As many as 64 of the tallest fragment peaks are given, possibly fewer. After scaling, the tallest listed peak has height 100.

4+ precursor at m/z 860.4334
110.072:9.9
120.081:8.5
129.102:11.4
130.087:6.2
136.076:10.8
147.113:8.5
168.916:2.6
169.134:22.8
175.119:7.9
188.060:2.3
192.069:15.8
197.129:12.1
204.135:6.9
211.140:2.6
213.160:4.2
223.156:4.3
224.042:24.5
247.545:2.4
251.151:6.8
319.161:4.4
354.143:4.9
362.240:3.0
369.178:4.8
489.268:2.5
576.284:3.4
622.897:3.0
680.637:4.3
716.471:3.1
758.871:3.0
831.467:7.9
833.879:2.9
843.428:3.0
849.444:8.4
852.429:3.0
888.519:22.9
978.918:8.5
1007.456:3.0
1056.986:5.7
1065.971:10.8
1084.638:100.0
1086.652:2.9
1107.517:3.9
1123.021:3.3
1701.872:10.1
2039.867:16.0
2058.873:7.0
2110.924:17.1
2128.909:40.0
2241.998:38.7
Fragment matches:
* 147.113 = y1+ +K
* 362.240 = y3+ +SK
* 716.471 = y7+
* 888.519 = y9+ +GD
* 1084.638 = y11+ +PV
* 978.918 = b15++
* 2128.909 = b17+ +TA
* 2241.998 = b18+ +I
* 129.102 = y1-H2O+
* 130.087 = y1-NH3+
* 2039.867 = b16-H2O+
* 2110.924 = b17-H2O+
* 169.134 = internal PV-CO
* 197.129 = internal PV
* 369.178 = internal PVGD
* 110.072 = immonium H
* 136.076 = immonium Y
Top hit: IDEYNHWLMNHPDYQTAIIPVGDGLAISKK
Assignment confidence: high, 90%
Competing matches: nothing close
Mods: none
Precursor mass error: -1.0 ppm
Intensity explained: 64%
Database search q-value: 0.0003
From protein: tRNA 5-hydroxyuridine methyltransferase (trmR, O32036)
Location: 186-215
Precursor neutral mass: 3437.704 Da

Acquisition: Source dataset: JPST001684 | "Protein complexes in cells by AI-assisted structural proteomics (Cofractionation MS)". The material is from Bacillus subtilis subsp. subtilis str. 168. Experimental condition: strain: 168. The digesting enzyme was trypsin. Instrument: Q Exactive.